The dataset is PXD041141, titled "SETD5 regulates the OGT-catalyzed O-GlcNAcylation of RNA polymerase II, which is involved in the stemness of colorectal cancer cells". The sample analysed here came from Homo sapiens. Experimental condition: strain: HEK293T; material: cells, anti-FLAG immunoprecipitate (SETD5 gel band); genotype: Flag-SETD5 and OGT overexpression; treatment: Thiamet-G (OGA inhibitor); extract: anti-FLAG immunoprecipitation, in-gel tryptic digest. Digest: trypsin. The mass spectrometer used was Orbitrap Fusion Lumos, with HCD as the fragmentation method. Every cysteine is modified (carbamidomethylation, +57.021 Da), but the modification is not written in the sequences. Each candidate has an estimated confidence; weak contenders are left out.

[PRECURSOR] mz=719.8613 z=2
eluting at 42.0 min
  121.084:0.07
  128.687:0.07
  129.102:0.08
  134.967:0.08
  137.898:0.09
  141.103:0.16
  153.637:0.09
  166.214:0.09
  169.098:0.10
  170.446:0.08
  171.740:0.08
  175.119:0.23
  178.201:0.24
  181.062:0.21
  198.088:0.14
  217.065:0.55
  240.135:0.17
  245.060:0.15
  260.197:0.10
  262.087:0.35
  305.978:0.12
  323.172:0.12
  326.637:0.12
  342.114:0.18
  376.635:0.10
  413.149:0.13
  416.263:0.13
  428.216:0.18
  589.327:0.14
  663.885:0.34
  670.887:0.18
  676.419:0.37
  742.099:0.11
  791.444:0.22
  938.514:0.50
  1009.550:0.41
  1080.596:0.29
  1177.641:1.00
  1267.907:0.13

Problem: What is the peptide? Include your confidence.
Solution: M(+15.99)NPAAFDFLLQR [almost certain]

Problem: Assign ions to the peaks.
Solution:
- internal PA-CO, 141.103
- internal PA, 169.098
- y1, 175.119
- b2-CH4SO, 198.088
- internal PAA, 240.135
- b2-NH3, 245.060
- b2, 262.087
- b3-NH3, 342.114
- b4-NH3, 413.149
- y3, 416.263
- y10²⁺, 589.327
- y5, 676.419
- y6, 791.444
- y7, 938.514
- y8, 1009.550
- y9, 1080.596
- y10, 1177.641

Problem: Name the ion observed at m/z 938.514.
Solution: The ion y7 gives the peak at m/z 938.514; it corresponds to the last 7 residues (FDFLLQR), charge 1+.

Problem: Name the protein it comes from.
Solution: DNA polymerase epsilon catalytic subunit A (POLE, Q07864), residues 562 to 573.

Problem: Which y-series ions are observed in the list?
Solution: y1, y3, y5, y6, y7, y8, y9 and y10.

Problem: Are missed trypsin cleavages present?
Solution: No missed cleavages.